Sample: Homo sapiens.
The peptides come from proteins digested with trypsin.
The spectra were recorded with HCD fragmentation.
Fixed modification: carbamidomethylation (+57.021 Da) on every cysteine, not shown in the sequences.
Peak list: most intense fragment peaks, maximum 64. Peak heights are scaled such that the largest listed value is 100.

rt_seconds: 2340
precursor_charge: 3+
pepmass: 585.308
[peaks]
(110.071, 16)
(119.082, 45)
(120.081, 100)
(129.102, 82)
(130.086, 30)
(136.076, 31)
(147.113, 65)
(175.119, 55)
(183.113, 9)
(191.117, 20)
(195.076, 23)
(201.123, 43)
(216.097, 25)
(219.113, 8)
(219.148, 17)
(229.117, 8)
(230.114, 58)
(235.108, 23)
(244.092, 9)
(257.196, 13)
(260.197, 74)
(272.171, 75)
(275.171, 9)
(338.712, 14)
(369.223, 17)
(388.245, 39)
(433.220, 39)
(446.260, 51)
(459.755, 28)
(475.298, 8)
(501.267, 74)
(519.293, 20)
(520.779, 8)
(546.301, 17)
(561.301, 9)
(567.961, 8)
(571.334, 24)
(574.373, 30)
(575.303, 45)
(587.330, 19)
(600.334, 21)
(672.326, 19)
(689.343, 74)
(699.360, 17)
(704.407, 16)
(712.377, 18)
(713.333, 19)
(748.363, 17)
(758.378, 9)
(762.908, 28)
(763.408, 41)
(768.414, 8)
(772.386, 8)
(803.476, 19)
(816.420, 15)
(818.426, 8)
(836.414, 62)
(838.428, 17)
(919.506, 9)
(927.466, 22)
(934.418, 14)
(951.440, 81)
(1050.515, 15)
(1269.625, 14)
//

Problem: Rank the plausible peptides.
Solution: TQKKAFVDFNEGEIK
How sure: very strong

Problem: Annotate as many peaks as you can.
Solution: 120.081 imm. F, 129.102 y1-H2O, 130.086 y1-NH3, 147.113 y1, 191.117 internal AF-CO, 216.097 internal NE-CO, 219.113 internal AF, 230.114 b2, 244.092 internal NE, 257.196 internal KK, 260.197 y2, 446.260 y4, 459.755 b8++, 575.303 y5, 689.343 y6, 704.407 b6, 762.908 y13++, 763.408 y13++ M+1, 803.476 b7, 818.426 y14-NH3++, 836.414 y7, 934.418 y8-NH3, 951.440 y8, 1050.515 y9

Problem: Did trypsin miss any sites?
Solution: n = 2; after K3 and K4.

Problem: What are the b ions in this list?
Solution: b2, b6, b7 and b8.

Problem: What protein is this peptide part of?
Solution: Inositol polyphosphate 5-phosphatase OCRL (OCRL, Q01968), residues 458 to 472.

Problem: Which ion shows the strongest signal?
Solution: The ion imm. F accounts for m/z 120.081: the immonium ion of phenylalanine.